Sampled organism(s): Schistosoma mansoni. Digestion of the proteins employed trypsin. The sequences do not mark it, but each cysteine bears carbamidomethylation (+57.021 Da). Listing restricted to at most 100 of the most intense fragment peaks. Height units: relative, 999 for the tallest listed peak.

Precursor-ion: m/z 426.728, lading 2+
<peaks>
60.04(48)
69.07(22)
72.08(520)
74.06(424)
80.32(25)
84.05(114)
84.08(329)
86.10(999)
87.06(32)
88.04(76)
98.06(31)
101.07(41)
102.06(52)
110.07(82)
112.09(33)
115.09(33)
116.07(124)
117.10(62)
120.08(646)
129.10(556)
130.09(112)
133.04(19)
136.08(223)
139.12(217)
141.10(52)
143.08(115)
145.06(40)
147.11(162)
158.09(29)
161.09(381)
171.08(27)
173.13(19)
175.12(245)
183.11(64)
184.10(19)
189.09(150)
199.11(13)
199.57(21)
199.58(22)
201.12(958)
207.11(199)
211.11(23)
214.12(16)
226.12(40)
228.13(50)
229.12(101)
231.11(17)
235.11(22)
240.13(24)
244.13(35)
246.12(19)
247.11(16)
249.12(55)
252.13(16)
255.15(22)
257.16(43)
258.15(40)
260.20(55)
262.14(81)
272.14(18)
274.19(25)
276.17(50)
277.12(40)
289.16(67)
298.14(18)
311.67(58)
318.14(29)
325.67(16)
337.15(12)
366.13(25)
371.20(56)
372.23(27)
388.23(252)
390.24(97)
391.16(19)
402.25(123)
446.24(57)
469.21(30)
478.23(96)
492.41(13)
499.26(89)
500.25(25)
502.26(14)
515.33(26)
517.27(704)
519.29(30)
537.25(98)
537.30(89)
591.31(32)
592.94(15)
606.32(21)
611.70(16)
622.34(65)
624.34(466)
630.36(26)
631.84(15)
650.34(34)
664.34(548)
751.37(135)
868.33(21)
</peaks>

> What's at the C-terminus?
Residue: lysine (K).

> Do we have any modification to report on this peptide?
No modifications to list.

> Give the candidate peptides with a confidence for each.
DLSFKDK 0.99

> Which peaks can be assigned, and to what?
y1 147.11
y2 262.14
y3 390.24
y4 537.30
y5 624.34
b2 229.12
b5 591.31
y1-H2O 129.10
y1-NH3 130.09
y2-H2O 244.13
y3-H2O 372.23
y4-H2O 519.29
y5-H2O 606.32
b2-H2O 211.11
b3-H2O 298.14
a1 88.04
a2 201.12
int(SFKD) 478.23
imm(S) 60.04
imm(K-NH3) 84.08
imm(L/I) 86.10
imm(F) 120.08
Apparently also in the isolation window: TSFENVR (2+, m/z 426.71): y1 175.12, b2 189.09, y2 274.19, y3 388.23, y4 517.27, y5 664.34, y6 751.37